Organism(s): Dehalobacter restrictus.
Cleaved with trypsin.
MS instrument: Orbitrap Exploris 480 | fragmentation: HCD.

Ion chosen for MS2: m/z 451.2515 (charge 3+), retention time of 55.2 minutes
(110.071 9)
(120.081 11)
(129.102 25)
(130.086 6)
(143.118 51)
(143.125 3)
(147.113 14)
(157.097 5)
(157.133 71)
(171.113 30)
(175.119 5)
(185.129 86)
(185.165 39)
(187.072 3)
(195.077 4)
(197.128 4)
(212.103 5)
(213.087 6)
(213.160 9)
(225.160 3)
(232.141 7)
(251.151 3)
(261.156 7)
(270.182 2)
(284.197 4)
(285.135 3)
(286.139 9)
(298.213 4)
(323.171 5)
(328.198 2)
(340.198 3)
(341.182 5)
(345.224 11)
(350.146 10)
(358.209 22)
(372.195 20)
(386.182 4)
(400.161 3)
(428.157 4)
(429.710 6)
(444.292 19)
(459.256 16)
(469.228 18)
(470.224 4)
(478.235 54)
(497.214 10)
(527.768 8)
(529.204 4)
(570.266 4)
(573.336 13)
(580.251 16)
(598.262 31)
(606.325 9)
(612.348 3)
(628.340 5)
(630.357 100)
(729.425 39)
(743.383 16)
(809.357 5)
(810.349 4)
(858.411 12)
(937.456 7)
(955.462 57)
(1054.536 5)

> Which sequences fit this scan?
#1 IALVPDHFTPNK - 99%

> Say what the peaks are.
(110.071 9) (immonium H)
(120.081 11) (immonium F)
(129.102 25) (y_1-H2O)
(130.086 6) (y_1-NH3)
(143.118 51) (unknown)
(143.125 3) (unknown)
(147.113 14) (y_1)
(157.097 5) (unknown)
(157.133 71) (a_2)
(171.113 30) (unknown)
(175.119 5) (unknown)
(185.129 86) (b_2)
(185.165 39) (internal LV-CO)
(187.072 3) (unknown)
(195.077 4) (unknown)
(197.128 4) (internal VP)
(212.103 5) (internal PN)
(213.087 6) (internal PD)
(213.160 9) (internal LV)
(225.160 3) (unknown)
(232.141 7) (unknown)
(251.151 3) (unknown)
(261.156 7) (y_2)
(270.182 2) (unknown)
(284.197 4) (internal ALV)
(285.135 3) (internal HF)
(286.139 9) (unknown)
(298.213 4) (b_3)
(323.171 5) (unknown)
(328.198 2) (unknown)
(340.198 3) (y_3-H2O)
(341.182 5) (y_3-NH3)
(345.224 11) (unknown)
(350.146 10) (internal PDH)
(358.209 22) (y_3)
(372.195 20) (y_6(2+))
(386.182 4) (internal HFT)
(400.161 3) (internal DHF)
(428.157 4) (unknown)
(429.710 6) (y_7(2+))
(444.292 19) (unknown)
(459.256 16) (y_4)
(469.228 18) (y_8-H2O(2+))
(470.224 4) (unknown)
(478.235 54) (y_8(2+))
(497.214 10) (internal PDHF)
(527.768 8) (y_9(2+))
(529.204 4) (unknown)
(570.266 4) (unknown)
(573.336 13) (unknown)
(580.251 16) (unknown)
(598.262 31) (internal PDHFT)
(606.325 9) (y_5)
(612.348 3) (unknown)
(628.340 5) (unknown)
(630.357 100) (unknown)
(729.425 39) (unknown)
(743.383 16) (y_6)
(809.357 5) (unknown)
(810.349 4) (unknown)
(858.411 12) (y_7)
(937.456 7) (y_8-H2O)
(955.462 57) (y_8)
(1054.536 5) (y_9)

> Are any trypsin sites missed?
No.

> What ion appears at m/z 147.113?
m/z 147.113 is identified as y_1, representing the last residue (K), charge 1+.

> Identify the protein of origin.
3-isopropylmalate dehydratase large subunit (leuC, A0A857DJJ4), residues 60 to 71.

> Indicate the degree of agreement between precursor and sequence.
+2.3 ppm, based on a calculated m/z of 451.2505.